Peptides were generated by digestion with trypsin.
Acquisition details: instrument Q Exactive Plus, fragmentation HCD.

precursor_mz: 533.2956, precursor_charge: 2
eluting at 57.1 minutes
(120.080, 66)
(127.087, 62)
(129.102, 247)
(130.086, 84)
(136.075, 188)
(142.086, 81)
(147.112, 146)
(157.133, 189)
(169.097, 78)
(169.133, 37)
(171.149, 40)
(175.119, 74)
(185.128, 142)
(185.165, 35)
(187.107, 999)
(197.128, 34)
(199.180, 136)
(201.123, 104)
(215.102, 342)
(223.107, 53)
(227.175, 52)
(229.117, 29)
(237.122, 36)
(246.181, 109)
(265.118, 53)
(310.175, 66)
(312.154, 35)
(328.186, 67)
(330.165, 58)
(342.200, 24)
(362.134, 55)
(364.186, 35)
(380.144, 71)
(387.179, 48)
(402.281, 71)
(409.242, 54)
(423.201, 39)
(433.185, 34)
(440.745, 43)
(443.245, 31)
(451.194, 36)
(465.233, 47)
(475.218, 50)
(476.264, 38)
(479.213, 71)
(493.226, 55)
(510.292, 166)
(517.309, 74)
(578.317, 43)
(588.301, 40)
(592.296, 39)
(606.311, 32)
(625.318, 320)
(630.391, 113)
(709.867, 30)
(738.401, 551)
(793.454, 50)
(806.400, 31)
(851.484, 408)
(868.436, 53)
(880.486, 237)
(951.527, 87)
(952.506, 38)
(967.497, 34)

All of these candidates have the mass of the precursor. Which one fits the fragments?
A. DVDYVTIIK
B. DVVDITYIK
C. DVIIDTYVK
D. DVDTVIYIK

(C)
Counting the matched b and y ions gives 4 for A, 4 for B, 9 for C and 4 for D.

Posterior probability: 99%
Peaks accounted for:
129.102: y1-H2O
130.086: y1-NH3
136.075: immonium Y
147.112: y1
187.107: a2
199.180: internal II-CO
201.123: internal ID-CO
215.102: b2
227.175: internal II
229.117: internal ID
237.122: internal TY-CO
246.181: y2
265.118: internal TY
310.175: b3-H2O
312.154: internal IDT-H2O
328.186: b3
330.165: internal IDT
342.200: internal IID
362.134: internal DTY-H2O
364.186: internal TYV
380.144: internal DTY
409.242: y3
479.213: internal DTYV
493.226: internal IDTY
510.292: y4
625.318: y5
738.401: y6
851.484: y7